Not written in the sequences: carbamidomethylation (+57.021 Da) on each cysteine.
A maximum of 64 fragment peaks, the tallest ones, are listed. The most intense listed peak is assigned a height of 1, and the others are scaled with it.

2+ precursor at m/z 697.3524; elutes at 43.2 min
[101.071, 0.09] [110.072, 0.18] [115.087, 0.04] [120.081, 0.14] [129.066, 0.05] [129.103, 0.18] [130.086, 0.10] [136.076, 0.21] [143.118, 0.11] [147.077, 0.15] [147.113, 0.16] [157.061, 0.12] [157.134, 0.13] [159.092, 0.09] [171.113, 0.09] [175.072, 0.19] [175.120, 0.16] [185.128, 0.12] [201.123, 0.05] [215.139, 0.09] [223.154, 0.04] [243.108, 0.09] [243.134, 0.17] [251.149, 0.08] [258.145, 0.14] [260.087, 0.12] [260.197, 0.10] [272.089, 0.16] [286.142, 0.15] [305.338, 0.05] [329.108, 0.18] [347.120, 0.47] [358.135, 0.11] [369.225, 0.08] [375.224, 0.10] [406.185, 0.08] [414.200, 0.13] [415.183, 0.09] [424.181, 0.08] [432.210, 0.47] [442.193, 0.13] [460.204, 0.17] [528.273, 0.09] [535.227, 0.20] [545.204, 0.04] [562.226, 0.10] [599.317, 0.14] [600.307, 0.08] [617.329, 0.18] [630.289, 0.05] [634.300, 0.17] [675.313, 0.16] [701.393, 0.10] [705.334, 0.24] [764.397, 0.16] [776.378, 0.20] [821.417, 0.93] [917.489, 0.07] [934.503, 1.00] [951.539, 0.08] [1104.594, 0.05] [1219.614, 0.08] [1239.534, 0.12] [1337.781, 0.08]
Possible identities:
- SSDGILGFNQDIK (near certain, 99%)
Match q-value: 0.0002
Precursor neutral mass: 1392.690 Da
Fragment ions: 934.503: y8, 821.417: y7, 347.120: b4, 432.210: a5, 175.072: b2, 617.329: y5, 129.103: y1-H2O, 329.108: b4-H2O, 460.204: b5, 147.113: y1, 272.089: b3-H2O, 764.397: y6, 286.142: DGI internal, 147.077: a2, 120.081: imm(F), 599.317: y5-H2O, 442.193: b5-H2O, 260.087: SDG internal, 157.061: b2-H2O, 358.135: NQD internal, 143.118: GI-CO internal, 130.086: y1-NH3, 260.197: y2, 375.224: y3, 171.113: GI internal, 243.108: NQ internal, 101.071: imm(Q), 600.307: y5-NH3, 1104.594: y10

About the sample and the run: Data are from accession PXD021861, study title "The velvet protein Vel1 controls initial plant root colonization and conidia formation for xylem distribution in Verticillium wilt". Organism(s): Verticillium dahliae JR2. Recorded for this sample: strain: JR2; material: vegetative mycelium; medium: potato dextrose medium; time: 72 h growth; extract: GFP-Trap affinity pull-down eluate. Proteins were cut into peptides with trypsin. How were the spectra acquired? On Q Exactive HF, using HCD.